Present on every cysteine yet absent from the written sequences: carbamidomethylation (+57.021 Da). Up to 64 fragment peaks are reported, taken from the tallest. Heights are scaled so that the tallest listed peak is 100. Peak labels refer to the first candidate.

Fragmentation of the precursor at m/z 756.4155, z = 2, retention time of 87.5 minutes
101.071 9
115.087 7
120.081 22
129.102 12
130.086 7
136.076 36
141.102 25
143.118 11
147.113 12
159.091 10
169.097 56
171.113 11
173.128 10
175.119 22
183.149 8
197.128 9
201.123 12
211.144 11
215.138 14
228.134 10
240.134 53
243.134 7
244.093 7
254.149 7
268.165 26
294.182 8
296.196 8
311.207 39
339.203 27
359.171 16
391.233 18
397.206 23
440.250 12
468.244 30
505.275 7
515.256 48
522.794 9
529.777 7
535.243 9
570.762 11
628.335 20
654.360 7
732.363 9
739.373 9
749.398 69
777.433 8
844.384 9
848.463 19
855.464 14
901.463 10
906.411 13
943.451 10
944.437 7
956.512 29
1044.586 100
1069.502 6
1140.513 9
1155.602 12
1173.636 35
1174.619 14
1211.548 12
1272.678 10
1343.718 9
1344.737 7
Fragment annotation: 147.113 -> y1 | 294.182 -> y2 | 391.233 -> y3 | 505.275 -> y4 | 749.398 -> y6 | 848.463 -> y7 | 1044.586 -> y9 | 522.794 -> y9++ | 1173.636 -> y10 | 1343.718 -> y12 | 169.097 -> b2 | 240.134 -> b3 | 339.203 -> b4 | 468.244 -> b5 | 129.102 -> y1-H2O | 130.086 -> y1-NH3 | 732.363 -> y6-NH3 | 628.335 -> y11-NH3++ | 141.102 -> a2 | 311.207 -> a4 | 440.250 -> a5 | 143.118 -> internal-AV-CO | 171.113 -> internal-AV | 197.128 -> internal-PV | 268.165 -> internal-PAV | 296.196 -> internal-PVV | 359.171 -> internal-PFN | 397.206 -> internal-PAVE | 654.360 -> internal-PVVPFN | 120.081 -> immonium F
Peptide candidates:
- APAVEPVVPFNPFK - 0.99
Modified residues: none
Error: -1.3 ppm
Share of listed intensity explained: 63%
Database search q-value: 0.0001
Observed mass: 1510.816 Da

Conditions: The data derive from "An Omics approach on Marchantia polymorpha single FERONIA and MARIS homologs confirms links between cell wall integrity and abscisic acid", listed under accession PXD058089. Derived from Marchantia polymorpha. For digestion, trypsin was used. Instrument: Q Exactive Plus (fragmentation by HCD).